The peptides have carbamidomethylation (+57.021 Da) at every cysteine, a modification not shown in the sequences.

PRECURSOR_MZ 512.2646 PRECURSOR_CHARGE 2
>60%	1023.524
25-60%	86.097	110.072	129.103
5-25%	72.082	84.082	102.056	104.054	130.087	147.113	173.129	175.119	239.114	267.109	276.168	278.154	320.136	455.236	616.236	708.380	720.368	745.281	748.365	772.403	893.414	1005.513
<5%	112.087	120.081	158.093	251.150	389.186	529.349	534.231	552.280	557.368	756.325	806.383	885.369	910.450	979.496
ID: LSDRFETR [very strong, 99%]
Calculated monoisotopic mass: 1022.5145 Da; Error: +0.1 ppm; Intensity explained: 46%; Bonds covered: 4 of 7; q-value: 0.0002; Source protein: Chromosome-partitioning protein ParB (parB, A0ABY3Z295); Organism: Streptomyces rimosus; Residues the ladder does not order: L1-D3, F5-E6
Fragment ions: 86.097 -> imm. L/I, 102.056 -> imm. E, 112.087 -> imm. R-NH3, 120.081 -> imm. F, 158.093 -> y1-NH3, 173.129 -> a2, 175.119 -> y1, 276.168 -> y2, 552.280 -> y4, 708.380 -> y5, 720.368 -> a6, 748.365 -> b6, 806.383 -> y6-NH3, 893.414 -> y7-NH3, 1023.524 -> precursor

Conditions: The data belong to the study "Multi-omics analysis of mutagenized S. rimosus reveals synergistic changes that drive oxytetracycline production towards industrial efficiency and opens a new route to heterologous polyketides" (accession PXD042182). Sample from Streptomyces rimosus subsp. rimosus. Recorded for this sample: material: cells. Protein digestion was performed with trypsin. The instrument used was Q Exactive HF. Note that fragments of known charge are reported as if singly charged.